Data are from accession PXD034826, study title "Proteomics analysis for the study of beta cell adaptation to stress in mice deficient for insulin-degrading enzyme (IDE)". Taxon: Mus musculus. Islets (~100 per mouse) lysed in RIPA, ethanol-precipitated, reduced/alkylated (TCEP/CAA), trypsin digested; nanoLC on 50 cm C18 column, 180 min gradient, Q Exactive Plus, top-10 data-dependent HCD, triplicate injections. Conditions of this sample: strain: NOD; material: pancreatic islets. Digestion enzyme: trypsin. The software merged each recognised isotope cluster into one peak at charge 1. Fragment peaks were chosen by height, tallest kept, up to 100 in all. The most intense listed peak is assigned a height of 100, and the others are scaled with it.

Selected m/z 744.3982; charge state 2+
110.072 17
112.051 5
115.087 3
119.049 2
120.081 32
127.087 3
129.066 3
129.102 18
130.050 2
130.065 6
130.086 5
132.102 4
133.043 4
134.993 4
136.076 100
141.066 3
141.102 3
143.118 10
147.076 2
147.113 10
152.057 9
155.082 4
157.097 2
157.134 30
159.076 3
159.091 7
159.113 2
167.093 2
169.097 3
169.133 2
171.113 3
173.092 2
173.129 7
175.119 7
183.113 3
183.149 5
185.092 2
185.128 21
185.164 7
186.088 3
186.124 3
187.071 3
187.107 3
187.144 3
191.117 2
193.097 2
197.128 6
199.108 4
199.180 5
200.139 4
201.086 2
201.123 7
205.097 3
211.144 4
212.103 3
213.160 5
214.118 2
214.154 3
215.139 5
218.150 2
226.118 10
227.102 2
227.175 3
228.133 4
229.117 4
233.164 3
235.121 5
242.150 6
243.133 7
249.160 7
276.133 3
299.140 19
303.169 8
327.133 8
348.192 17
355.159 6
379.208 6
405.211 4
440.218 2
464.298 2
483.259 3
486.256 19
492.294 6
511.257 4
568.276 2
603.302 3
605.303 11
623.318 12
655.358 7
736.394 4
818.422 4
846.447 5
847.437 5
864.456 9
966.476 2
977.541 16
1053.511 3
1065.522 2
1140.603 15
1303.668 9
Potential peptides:
- ALYYLQIHPQEL, probability 99%
PTMs: none
Molecular formula: C71H106N16O19
Precursor error: -0.1 ppm
Matched intensity: 55%
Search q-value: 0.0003
Protein match: DNA damage-binding protein 1 (Ddb1, Q3U1J4)
Observed mass: 1486.782 Da
Specificity: one end was not made by the enzyme
Residues whose order the peaks leave open: A1-L2, P9-E11
Identified fragments: 110.07 = imm H; 132.10 = y(1); 136.08 = imm Y; 157.13 = a(2); 185.13 = b(2); 214.15 = int LQ-28; 226.12 = int PQ; 235.12 = int HP; 242.15 = int LQ; 243.13 = y(2)-18; 299.14 = int YY-28; 327.13 = int YY; 348.19 = b(3); 355.16 = int PQE; 379.21 = int QIH; 405.21 = int YLQ; 440.22 = int LYY; 483.26 = a(4); 486.26 = y(4); 492.29 = int LQIH; 511.26 = b(4); 568.28 = int YYLQ; 605.30 = y(5)-18; 623.32 = y(5); 736.39 = y(6); 846.45 = y(7)-18; 847.44 = y(7)-17; 864.46 = y(7); 977.54 = y(8); 1140.60 = y(9); 1303.67 = y(10)